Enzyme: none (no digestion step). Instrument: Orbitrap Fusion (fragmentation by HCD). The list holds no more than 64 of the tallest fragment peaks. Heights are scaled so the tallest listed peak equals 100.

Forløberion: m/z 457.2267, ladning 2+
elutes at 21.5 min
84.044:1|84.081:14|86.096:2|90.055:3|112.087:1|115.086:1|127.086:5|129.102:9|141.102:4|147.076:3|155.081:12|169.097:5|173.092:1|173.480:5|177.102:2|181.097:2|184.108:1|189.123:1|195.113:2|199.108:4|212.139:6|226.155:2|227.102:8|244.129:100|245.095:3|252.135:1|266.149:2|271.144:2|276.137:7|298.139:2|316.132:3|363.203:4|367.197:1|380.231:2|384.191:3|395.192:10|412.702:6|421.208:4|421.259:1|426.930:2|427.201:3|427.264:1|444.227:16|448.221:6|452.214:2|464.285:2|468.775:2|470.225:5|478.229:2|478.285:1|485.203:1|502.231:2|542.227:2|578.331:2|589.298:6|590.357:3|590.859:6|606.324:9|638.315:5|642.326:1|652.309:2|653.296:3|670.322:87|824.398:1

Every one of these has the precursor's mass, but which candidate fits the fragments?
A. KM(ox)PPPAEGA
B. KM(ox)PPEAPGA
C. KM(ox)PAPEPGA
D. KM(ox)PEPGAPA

C - KM(ox)PAPEPGA.

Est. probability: 99%
Ion assignments: 84.044 imm(E-H2O), 84.081 imm(K-NH3), 90.055 y1, 127.086 PG-CO internal, 141.102 PA-CO internal, 147.076 y2, 155.081 PG internal, 169.097 PA internal, 199.108 PE-CO internal, 212.139 b2-CH4SO, 227.102 PE internal, 244.129 y3, 245.095 M(ox)P internal, 266.149 PAP internal, 271.144 b5++, 276.137 b2, 298.139 APE internal, 316.132 M(ox)PA internal, 380.231 b4-CH4SO, 384.191 b7++, 395.192 PAPE internal, 412.702 b8++, 427.201 b4-NH3, 444.227 b4, 448.221 prec-H2O++, 452.214 y5-H2O, 470.225 y5, 606.324 b6-CH4SO, 638.315 y7, 642.326 a6, 652.309 b6-H2O, 653.296 b6-NH3, 670.322 b6, 824.398 b8